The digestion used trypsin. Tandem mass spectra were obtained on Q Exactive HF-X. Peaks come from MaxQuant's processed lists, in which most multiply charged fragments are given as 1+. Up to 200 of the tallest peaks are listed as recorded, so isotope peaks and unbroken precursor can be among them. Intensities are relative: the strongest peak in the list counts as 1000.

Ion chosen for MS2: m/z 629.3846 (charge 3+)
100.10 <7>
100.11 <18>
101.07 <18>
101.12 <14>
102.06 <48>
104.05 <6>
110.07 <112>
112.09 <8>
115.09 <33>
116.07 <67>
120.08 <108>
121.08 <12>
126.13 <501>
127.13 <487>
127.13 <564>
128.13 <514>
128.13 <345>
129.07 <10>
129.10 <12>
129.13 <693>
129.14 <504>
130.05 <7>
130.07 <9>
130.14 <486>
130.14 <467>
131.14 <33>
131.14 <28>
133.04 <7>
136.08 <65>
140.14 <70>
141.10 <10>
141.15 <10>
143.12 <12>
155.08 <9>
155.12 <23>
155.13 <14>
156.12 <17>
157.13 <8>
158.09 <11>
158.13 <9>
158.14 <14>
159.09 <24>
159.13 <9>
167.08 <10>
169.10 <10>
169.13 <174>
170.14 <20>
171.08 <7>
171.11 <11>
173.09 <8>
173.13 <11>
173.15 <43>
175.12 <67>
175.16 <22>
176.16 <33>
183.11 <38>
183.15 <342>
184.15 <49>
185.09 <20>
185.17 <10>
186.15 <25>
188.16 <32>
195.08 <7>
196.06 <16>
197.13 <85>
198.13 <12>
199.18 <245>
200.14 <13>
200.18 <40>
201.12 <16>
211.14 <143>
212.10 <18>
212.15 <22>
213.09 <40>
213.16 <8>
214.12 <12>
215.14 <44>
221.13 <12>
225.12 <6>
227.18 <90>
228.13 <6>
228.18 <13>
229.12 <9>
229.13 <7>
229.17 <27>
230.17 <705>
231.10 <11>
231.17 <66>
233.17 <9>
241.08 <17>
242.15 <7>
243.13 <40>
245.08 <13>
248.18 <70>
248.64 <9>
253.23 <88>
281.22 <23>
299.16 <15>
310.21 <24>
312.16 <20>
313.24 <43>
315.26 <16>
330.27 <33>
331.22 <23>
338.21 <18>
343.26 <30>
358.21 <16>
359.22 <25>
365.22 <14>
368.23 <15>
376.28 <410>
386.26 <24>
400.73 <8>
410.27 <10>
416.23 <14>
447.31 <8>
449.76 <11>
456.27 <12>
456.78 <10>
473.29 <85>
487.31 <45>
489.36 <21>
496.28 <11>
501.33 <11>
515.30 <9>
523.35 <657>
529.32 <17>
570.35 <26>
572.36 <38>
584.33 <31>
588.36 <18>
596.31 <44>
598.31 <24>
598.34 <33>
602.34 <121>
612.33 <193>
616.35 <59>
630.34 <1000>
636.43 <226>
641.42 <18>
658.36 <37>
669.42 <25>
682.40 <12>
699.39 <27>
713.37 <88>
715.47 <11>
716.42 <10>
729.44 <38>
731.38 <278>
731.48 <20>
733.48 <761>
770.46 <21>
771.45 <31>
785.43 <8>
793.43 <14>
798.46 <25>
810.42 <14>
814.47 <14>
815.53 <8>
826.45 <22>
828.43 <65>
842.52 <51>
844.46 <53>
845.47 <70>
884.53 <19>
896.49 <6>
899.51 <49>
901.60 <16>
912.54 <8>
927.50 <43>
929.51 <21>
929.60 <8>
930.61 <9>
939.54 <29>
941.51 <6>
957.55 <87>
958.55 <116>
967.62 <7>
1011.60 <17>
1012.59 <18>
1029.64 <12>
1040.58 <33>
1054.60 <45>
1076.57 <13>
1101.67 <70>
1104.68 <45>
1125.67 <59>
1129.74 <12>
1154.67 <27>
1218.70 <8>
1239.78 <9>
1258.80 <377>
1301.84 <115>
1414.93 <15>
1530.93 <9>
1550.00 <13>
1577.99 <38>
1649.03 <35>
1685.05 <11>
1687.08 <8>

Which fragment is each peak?
102.06 (Imm-E) | 120.08 (Imm-F) | 121.08 (Imm-F 13C) | 126.13 (reporter ion) | 127.13 (reporter ion) | 127.13 (reporter ion) | 128.13 (reporter ion) | 128.13 (reporter ion) | 129.13 (reporter ion) | 129.14 (reporter ion) | 130.14 (reporter ion) | 130.14 (reporter ion) | 131.14 (reporter ion) | 131.14 (reporter ion) | 199.18 (a2) | 200.18 (a2 13C) | 227.18 (b2) | 228.18 (b2 13C) | 230.17 (intact tag) | 231.17 (intact tag 13C) | 310.21 (int(VPL)) | 312.16 (int(DPV)) | 338.21 (b3-H2O) | 358.21 (int(PLF)) | 376.28 (y1) | 523.35 (y2) | 570.35 (int(K[+229.1629]DP)) | 584.33 (int(EK[+229.1629]D-H2O)) | 598.34 (int(EEK[+229.1629]-H2O)) | 602.34 (int(EK[+229.1629]D)) | 616.35 (int(EEK[+229.1629])) | 636.43 (y3) | 669.42 (int(K[+229.1629]DPV)) | 699.39 (int(EK[+229.1629]DP)) | 715.47 (y4-H2O) | 729.44 (int(LEEK[+229.1629])) | 731.38 (int(EEK[+229.1629]D)) | 733.48 (y4) | 842.52 (b5) | 929.60 (y6) | 930.61 (y6 13C) | 939.54 (b6-H2O) | 957.55 (b6) | 1054.60 (b7) | 1530.93 (y9)

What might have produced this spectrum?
{"LLEEK[+229.1629]DPVPLFK[+229.1629]": 0.99}

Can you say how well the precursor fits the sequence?
Compared with the calculated m/z (629.3850), the error amounts to -0.6 ppm.

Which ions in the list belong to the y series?
y1, y2, y3, y4, y6 and y9.